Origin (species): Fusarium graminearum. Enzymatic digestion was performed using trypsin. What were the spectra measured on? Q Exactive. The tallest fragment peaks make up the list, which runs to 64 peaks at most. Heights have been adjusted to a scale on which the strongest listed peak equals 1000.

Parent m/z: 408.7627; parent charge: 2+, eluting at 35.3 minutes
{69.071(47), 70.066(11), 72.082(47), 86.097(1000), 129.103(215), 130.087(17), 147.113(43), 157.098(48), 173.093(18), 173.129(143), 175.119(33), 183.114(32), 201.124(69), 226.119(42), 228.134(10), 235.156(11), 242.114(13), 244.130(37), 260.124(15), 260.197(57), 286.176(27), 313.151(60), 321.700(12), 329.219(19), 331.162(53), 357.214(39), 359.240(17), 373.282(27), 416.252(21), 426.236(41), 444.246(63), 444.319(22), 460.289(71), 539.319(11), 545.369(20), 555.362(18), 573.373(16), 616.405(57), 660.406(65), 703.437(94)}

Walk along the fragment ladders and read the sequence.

With a charge of 2+, the precursor at m/z 408.7627 amounts to 815.511 Da as a neutral molecule.

y series read C-terminus first; origin at water plus a proton (19.018):
y1 147.113: +128.095 = K
y2 260.197: +113.084 = L/I
y3 373.282: +113.085 = L/I
y4 444.319: +71.037 = A
y5 545.369: +101.050 = T
y6 616.405: +71.036 = A
y7 703.437: +87.032 = S
Remainder from the last y ion to MH+: 113.08 = L/I

For the b series, read from the N-terminus and start from a proton (1.007):
b2 201.124: +200.117 = a gap, perhaps L/I + S, or T + V
b(n) 444.246: +243.122 = a gap, perhaps D + K, or R + S
Delta (MH+ - H2O - last b): 354.26 = a gap, not read here

Calculated mass 815.512 Da; matched peptide ISATALIK. These steps cannot tell L from I.

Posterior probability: 99%
Peak labels: 86.097 [immonium L/I]; 129.103 [y1-H2O]; 130.087 [y1-NH3]; 147.113 [y1]; 173.093 [internal-AT]; 173.129 [a2]; 183.114 [b2-H2O]; 201.124 [b2]; 226.119 [internal-ATA-H2O]; 242.114 [internal-SAT-H2O]; 244.130 [internal-ATA]; 260.124 [internal-SAT]; 260.197 [y2]; 286.176 [internal-TAL]; 331.162 [internal-SATA]; 357.214 [internal-ATAL]; 373.282 [y3]; 416.252 [a5]; 426.236 [b5-H2O]; 444.246 [b5]; 444.319 [y4]; 539.319 [b6-H2O]; 545.369 [y5]; 616.405 [y6]; 703.437 [y7]